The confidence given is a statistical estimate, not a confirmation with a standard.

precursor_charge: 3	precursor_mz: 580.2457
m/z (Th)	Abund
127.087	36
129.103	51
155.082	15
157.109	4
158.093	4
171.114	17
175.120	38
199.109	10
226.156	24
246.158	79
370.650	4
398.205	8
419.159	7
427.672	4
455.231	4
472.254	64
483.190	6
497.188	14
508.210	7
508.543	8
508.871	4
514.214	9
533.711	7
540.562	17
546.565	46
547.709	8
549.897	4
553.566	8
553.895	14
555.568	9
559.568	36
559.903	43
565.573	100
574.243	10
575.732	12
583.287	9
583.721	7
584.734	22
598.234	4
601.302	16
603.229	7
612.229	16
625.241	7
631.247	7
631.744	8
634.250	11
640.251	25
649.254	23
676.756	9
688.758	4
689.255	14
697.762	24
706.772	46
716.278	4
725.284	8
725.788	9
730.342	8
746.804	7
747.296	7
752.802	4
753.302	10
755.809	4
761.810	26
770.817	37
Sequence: TPKDESANQEEPEAR with a calcium ion in place of two protons (+37.947 Da) (unlocalised), probability 90%
Source protein: Vasodilator-stimulated phosphoprotein (VASP, P50552)
Marked peaks: y1 at 175.120; y2 at 246.158; y4 at 472.254; y5 at 601.302; y6 at 730.342; y11 2+ at 649.254; y12 2+ at 706.772; y13 2+ at 770.817; y13 3+ at 514.214; y14 3+ at 546.565; b2 at 199.109; b11 2+ at 634.250; b13 2+ at 747.296; y1-H2O at 157.109; y1-NH3 at 158.093; y4-NH3 at 455.231; y5-H2O at 583.287; y11-H2O 2+ at 640.251; y12-H2O 2+ at 697.762; y13-H2O 2+ at 761.810; b11-H2O 2+ at 625.241; a2 at 171.114; precursor-H2O 3+ at 574.243; int(PK) at 226.156

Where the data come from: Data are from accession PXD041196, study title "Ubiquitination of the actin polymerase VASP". Taxonomy: Homo sapiens. The study maps ubiquitination sites on the actin polymerase VASP. Myc-tagged human VASP was expressed in HEK293 cells treated with the proteasome inhibitor MG-132, immunoprecipitated, gel-purified and digested with ArgC or trypsin to identify ubiquitinated lysines. Sample conditions: strain: HEK293; material: immunoprecipitated Myc-VASP gel band; genotype: overexpression of Myc-tagged human VASP; treatment: MG-132; dose: 10 µM; time: 1 h; extract: Myc immunoprecipitation. Proteolysis was carried out with trypsin. Instrument: Q Exactive HF; fragmentation: HCD.